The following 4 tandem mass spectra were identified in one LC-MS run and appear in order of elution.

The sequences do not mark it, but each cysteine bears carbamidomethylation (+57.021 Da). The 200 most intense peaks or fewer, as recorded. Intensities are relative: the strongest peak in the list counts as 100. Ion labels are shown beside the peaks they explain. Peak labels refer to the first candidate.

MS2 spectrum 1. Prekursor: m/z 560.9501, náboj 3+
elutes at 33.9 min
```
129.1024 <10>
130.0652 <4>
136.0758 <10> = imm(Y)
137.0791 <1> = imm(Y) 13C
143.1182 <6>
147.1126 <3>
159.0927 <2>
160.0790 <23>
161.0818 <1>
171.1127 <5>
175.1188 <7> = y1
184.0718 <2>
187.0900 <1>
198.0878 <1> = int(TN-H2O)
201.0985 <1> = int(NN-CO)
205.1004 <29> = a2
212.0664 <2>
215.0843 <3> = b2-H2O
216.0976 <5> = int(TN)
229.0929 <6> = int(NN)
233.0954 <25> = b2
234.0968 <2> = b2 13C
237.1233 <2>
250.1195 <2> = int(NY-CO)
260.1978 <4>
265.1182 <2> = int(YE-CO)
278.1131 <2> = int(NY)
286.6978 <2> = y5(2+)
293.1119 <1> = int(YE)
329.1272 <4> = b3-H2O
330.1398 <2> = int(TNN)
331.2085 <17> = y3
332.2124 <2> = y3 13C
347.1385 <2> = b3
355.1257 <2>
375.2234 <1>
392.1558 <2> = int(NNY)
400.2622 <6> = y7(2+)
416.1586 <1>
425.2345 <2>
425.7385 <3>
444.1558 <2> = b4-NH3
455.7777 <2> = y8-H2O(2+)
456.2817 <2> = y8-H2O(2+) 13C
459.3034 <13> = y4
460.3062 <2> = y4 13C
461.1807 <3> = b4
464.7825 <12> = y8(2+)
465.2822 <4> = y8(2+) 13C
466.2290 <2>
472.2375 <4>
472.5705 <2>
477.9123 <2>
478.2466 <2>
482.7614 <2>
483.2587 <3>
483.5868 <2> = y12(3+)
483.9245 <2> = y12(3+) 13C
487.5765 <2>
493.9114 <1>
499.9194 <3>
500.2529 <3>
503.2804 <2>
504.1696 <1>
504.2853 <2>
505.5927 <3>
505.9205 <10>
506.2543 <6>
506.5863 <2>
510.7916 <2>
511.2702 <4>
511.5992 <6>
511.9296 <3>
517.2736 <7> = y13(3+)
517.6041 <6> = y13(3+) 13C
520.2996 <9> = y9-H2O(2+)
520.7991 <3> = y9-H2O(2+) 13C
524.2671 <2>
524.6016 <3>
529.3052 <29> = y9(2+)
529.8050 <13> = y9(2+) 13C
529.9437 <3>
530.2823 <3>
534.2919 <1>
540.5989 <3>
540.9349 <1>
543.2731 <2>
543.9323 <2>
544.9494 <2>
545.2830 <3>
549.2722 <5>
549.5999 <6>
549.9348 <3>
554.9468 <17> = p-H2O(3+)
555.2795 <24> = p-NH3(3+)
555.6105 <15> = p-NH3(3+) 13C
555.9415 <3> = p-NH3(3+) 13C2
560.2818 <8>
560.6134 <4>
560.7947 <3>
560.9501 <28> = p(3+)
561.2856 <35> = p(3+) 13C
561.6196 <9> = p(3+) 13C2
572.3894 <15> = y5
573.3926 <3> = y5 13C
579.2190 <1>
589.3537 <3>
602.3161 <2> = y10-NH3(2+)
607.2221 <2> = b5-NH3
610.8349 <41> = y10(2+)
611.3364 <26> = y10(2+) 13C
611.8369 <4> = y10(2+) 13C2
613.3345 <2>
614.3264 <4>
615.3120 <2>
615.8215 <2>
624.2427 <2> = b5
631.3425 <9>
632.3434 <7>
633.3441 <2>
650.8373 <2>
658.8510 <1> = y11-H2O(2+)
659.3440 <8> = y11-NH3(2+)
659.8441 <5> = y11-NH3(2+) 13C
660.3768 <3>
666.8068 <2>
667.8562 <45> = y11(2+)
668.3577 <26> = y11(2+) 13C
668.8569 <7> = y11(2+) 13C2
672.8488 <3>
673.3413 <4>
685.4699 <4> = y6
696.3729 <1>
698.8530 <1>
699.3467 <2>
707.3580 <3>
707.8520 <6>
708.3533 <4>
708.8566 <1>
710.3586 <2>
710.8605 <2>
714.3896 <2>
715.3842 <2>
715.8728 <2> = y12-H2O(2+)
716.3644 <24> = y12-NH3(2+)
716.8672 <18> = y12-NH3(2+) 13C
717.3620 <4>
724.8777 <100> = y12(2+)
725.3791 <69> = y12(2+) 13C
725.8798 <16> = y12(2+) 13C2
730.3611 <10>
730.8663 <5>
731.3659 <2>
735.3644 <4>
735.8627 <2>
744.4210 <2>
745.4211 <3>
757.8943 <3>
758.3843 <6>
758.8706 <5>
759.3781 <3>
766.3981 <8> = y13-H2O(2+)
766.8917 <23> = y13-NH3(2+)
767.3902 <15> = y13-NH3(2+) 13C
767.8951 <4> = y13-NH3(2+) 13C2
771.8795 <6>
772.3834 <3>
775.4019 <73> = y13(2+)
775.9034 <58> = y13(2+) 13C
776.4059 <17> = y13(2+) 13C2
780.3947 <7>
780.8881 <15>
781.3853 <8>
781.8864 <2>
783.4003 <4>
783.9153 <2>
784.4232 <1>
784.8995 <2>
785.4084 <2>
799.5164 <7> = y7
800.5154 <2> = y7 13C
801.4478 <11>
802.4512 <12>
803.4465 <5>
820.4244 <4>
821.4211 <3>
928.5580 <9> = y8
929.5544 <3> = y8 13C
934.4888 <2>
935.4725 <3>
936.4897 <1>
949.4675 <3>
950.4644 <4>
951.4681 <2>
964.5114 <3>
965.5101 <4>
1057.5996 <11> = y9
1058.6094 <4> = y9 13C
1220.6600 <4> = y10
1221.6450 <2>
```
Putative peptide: MTNNYEENILKGVR (near certain, 99%)
Precursor neutral mass: 1679.828 Da; Order not shown by the fragments: G12-V13
Probable co-eluting peptide: IKQGWTYGIQQDLK (3+), giving 147.1126 = y1, 260.1978 = y2, 375.2234 = y3, 503.2804 = y4, 631.3425 = y5, 714.3896 = b6, 744.4210 = y6, 801.4478 = y7, 964.5114 = y8

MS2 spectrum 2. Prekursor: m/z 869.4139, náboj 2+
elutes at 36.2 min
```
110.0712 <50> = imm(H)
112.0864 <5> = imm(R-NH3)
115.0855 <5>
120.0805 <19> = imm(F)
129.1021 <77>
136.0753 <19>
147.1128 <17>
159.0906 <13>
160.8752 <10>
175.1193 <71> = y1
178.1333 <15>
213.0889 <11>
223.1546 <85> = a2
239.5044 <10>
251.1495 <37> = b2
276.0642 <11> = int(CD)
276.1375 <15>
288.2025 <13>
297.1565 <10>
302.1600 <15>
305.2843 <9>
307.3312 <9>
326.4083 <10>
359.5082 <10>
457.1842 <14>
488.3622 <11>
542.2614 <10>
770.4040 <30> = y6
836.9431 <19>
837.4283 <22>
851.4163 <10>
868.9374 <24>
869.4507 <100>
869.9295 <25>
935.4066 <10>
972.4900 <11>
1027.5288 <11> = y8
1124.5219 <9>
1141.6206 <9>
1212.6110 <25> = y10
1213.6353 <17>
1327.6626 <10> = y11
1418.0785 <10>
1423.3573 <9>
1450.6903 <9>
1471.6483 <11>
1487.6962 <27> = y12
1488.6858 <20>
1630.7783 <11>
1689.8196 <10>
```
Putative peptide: HICDANKEGMFLFR (very likely, 90%)
Precursor neutral mass: 1736.813 Da; Order not shown by the fragments: H1-I2, A5-N6, K7-E8, G9-F13

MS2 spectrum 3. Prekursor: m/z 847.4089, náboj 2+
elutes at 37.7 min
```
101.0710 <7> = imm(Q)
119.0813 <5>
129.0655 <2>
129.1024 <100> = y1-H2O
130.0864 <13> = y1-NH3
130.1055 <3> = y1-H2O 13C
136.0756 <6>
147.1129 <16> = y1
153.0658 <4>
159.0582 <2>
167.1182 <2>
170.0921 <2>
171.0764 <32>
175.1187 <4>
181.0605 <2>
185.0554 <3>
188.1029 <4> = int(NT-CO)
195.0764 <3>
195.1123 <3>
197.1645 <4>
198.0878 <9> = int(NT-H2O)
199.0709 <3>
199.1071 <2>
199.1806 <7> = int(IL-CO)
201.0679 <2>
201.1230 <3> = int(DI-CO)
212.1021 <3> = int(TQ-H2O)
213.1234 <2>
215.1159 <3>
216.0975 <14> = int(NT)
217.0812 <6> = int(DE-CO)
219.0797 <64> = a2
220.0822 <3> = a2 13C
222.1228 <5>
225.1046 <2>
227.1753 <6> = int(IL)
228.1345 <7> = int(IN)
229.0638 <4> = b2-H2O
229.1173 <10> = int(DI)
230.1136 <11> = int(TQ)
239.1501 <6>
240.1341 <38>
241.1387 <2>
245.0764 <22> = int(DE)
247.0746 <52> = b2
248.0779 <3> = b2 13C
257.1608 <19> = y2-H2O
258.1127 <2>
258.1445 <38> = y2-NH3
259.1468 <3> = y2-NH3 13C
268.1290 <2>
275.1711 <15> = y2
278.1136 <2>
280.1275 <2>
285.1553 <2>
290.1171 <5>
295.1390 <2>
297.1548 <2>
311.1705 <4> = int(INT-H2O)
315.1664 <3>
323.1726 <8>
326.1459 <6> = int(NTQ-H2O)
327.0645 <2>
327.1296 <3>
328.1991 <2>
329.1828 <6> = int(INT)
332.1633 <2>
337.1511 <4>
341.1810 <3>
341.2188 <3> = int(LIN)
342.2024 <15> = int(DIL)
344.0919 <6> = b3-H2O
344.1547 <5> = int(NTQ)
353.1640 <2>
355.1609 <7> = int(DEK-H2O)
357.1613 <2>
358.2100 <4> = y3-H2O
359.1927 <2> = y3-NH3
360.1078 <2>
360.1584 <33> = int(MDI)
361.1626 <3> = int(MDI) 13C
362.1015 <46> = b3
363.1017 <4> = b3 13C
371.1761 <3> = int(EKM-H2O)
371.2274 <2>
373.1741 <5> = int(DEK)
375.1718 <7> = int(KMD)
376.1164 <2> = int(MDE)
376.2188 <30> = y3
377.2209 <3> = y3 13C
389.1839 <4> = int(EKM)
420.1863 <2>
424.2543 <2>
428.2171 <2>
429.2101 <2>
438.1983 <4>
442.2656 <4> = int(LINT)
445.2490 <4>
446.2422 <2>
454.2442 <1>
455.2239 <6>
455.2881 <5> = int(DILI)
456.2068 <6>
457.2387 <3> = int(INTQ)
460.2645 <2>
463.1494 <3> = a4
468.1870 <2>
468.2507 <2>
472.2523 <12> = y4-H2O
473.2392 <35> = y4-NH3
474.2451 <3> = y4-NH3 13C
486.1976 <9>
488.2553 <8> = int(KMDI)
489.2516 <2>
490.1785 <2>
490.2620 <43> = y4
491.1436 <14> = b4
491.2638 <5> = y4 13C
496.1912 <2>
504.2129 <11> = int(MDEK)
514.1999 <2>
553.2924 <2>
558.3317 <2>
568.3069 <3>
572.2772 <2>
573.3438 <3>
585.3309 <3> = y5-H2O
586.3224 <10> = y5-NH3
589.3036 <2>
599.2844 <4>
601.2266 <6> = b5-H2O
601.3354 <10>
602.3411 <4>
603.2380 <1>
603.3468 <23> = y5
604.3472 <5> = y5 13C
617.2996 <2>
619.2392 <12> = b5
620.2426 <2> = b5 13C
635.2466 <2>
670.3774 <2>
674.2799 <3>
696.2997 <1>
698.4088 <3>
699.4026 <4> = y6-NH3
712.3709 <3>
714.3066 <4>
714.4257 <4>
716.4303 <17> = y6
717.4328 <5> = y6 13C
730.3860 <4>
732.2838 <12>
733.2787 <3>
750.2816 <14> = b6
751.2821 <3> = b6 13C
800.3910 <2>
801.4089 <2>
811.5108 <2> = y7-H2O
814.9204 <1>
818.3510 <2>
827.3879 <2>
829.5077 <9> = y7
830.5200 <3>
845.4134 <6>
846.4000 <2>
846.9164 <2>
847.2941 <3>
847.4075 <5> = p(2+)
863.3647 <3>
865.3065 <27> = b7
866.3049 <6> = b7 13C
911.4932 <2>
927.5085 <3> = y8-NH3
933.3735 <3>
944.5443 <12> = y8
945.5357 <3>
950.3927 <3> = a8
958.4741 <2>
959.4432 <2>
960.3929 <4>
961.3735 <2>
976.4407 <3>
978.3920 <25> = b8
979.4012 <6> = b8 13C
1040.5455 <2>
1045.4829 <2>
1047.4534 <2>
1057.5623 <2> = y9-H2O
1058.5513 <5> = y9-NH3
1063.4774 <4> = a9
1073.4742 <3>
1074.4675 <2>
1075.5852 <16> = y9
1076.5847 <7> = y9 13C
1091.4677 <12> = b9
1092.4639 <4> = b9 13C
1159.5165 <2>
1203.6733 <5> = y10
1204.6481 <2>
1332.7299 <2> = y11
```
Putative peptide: DMDEKMDILINTQK (near certain, 99%)
Precursor neutral mass: 1692.803 Da; Order not shown by the fragments: D1-M2

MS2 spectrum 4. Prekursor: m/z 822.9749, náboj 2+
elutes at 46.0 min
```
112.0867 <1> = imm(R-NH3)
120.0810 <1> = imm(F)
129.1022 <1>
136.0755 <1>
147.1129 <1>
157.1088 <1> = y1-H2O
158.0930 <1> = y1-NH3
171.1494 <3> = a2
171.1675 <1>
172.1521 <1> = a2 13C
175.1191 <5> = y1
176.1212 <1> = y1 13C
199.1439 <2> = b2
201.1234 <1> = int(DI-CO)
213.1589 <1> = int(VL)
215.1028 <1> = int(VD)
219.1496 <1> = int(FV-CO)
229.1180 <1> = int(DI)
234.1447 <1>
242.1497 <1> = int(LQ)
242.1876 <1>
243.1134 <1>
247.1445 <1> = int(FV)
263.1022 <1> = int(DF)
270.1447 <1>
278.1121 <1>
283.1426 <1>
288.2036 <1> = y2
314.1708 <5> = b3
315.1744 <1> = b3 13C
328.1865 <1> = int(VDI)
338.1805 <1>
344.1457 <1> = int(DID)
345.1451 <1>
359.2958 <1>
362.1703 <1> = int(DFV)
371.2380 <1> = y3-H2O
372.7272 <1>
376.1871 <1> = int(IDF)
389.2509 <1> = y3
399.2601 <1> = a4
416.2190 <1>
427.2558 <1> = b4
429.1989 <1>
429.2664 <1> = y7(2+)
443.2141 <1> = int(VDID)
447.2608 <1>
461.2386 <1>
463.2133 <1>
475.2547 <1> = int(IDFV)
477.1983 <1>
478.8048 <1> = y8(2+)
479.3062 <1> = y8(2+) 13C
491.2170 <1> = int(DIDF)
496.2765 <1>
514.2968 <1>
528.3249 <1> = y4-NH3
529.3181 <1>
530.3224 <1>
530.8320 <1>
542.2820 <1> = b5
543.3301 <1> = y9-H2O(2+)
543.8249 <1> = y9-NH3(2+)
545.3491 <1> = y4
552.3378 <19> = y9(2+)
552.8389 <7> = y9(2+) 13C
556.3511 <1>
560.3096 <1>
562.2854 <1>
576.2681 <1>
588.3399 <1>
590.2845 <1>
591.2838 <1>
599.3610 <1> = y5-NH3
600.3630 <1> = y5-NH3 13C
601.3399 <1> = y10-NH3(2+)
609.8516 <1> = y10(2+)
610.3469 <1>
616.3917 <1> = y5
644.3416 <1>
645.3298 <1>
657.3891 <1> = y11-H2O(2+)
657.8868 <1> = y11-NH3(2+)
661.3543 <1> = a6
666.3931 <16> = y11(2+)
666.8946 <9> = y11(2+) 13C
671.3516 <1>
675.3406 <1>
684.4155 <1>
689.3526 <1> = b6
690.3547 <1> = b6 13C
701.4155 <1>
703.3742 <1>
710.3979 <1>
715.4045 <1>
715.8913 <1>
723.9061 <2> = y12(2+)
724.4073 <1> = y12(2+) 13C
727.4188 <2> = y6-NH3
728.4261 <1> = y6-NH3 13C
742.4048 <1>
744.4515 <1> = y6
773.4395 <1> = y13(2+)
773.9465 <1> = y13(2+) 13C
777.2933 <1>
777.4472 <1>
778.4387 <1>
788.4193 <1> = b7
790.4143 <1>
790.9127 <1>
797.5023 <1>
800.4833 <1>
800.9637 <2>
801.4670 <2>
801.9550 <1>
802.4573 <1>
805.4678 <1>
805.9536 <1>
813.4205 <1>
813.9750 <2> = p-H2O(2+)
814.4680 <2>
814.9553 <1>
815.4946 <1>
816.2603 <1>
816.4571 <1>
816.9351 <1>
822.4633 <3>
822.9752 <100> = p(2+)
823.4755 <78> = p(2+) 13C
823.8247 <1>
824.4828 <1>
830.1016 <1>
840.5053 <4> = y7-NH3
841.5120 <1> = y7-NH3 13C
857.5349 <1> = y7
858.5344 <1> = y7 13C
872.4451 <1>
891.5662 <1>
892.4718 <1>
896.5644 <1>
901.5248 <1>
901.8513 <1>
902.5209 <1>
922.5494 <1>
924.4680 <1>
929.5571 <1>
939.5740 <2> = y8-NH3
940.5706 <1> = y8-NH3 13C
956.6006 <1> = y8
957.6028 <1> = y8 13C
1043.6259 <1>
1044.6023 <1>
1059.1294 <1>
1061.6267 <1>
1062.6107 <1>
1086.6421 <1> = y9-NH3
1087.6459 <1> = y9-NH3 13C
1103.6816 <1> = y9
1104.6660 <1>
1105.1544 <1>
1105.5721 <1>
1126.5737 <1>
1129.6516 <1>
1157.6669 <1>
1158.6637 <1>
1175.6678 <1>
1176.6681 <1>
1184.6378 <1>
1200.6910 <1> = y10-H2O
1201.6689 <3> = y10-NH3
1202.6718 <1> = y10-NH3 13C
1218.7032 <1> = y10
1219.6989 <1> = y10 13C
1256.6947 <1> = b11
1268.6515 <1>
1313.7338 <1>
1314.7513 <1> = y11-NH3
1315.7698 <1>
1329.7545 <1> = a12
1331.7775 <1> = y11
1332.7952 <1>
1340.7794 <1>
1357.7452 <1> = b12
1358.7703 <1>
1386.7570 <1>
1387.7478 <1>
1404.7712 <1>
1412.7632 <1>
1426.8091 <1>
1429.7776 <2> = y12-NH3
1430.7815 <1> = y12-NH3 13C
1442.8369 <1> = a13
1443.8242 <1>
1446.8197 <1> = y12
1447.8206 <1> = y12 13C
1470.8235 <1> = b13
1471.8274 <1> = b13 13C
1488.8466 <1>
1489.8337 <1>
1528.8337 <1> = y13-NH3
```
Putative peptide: VVDIDFVLQARTIR (near certain, 99%)
Precursor neutral mass: 1643.935 Da; Order not shown by the fragments: none

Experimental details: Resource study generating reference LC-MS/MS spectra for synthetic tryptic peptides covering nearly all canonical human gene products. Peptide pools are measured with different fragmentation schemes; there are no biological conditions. The sample: run type: standard. Fragmentation | HCD. Material: synthetic peptides.